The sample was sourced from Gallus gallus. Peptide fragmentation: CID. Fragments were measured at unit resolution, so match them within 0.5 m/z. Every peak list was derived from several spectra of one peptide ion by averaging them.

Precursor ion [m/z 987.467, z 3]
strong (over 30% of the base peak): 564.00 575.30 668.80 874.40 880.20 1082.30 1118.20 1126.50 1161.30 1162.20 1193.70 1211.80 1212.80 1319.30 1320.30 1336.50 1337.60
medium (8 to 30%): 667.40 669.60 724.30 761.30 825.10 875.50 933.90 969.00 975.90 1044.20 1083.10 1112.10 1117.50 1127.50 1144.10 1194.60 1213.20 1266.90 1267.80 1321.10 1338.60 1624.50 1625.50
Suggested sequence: YC[Carbamidomethyl]SQTSAC[Carbamidomethyl]PKEALQPIHDLADEAISR
Confidence: 0.90
PTMs: carbamidomethylation on C2 and carbamidomethylation on C8; Calculated monoisotopic mass: 2959.3804 Da; Bonds covered: 11 of 25; Protein match: Vitellogenin-2 (VTG2, P02845); Location: 446-471; Protein's organism: Gallus gallus; Residues whose order the peaks leave open: Y1-C2, S3-Q4, C8-E11, A12-Q14, P15-I16, H17-D18, A20-D21, E22-R26
Labelled peaks: 575.30 y5 | 761.30 y7 | 874.40 y8 | 1126.50 y10 | 564.00 y10^2+ | 1336.50 y12 | 825.10 y15^2+ | 1082.30 y19^2+ | 1117.50 y20^2+ | 1161.30 y21^2+ | 1211.80 y22^2+ | 1319.30 y24^2+ | 1044.20 b18^2+ | 1193.70 b21^2+ | 668.80 y12^2+ or y18^3+ | 724.30 y13-17^2+ or y13-18^2+ | 875.50 y8 iso1 | 1127.50 y10 iso1 | 1337.60 y12 iso1